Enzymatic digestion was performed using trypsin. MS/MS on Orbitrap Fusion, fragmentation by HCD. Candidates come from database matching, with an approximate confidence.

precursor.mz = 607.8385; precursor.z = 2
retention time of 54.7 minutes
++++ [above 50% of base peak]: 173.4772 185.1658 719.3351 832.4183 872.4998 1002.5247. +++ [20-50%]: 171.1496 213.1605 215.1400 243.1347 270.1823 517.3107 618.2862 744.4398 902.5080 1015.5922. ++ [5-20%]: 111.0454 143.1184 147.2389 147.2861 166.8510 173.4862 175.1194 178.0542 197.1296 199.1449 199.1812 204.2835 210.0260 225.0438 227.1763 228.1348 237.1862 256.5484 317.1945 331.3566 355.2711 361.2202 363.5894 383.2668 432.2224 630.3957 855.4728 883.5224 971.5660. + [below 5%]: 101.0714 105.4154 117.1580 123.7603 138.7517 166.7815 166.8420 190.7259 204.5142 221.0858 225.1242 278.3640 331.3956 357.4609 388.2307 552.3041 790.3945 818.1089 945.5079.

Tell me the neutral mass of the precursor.
With 1.00728 as the proton mass, (m/z − 1.00728) × 2 = 1213.662 Da.

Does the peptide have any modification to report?
None.

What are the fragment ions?
175.1194,y1
185.1658,a2
197.1296,internal-IT-H2O
199.1812,internal-LI-CO
213.1605,b2
215.1400,internal-IT
227.1763,internal-LI
270.1823,b3
317.1945,y3
355.2711,a4
383.2668,b4
432.2224,y4
618.2862,y6
719.3351,y7
832.4183,y8
945.5079,y9
1002.5247,y10

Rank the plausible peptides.
LVGLITADDAAR
Confidence in the match: 0.99
Likely also present: ELVQNLGVSVR/2 at m/z 607.35, with b2 243.1347, y3 361.2202, y5 517.3107, y6 630.3957, y7 744.4398, y8 872.4998, y9 971.5660